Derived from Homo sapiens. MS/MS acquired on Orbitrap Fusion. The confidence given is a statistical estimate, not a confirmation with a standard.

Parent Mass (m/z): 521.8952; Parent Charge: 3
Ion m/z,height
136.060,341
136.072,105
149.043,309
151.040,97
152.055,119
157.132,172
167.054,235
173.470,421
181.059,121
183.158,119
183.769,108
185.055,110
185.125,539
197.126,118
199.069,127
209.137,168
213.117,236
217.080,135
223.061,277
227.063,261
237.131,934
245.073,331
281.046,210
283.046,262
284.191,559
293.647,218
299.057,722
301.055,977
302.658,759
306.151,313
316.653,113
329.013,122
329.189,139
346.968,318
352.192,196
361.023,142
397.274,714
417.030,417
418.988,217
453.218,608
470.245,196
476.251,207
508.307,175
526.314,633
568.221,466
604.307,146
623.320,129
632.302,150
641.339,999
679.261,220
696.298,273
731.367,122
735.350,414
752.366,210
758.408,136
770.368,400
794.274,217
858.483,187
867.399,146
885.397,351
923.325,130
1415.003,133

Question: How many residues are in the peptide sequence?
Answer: Its length is 12 residues.

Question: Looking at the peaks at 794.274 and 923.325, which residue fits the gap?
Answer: The peaks are 129.051 apart, matching glutamate (E) with residue mass 129.043.

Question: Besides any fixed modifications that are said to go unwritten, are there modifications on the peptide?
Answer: Yes, the peptide is modified: phosphorylation on S3 and a heavy SILAC label on R12.

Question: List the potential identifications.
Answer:
* HVS[Phospho]FQDEDEIVR[Label:13C(6)15N(4)] (high)

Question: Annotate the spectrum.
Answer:
- y1+, 185.125
- a2+, 209.137
- internal DE-CO, 217.080
- internal DE-H2O, 227.063
- b2+, 237.131
- internal DE, 245.073
- y2+, 284.191
- b3-H3PO4+, 306.151
- y3+, 397.274
- b4-H3PO4+, 453.218
- y4-H2O+, 508.307
- y4+, 526.314
- y5+, 641.339
- b6-H3PO4+, 696.298
- y6-H2O+, 752.366
- b6+, 794.274
- y7-H2O+, 867.399
- y7+, 885.397
- b7+, 923.325

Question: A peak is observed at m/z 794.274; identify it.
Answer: The peak at m/z 794.274 is assigned to b6+, which represents the first 6 residues (HVSFQD), charge 1+.

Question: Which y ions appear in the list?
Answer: y1, y2, y3, y4, y5 and y7.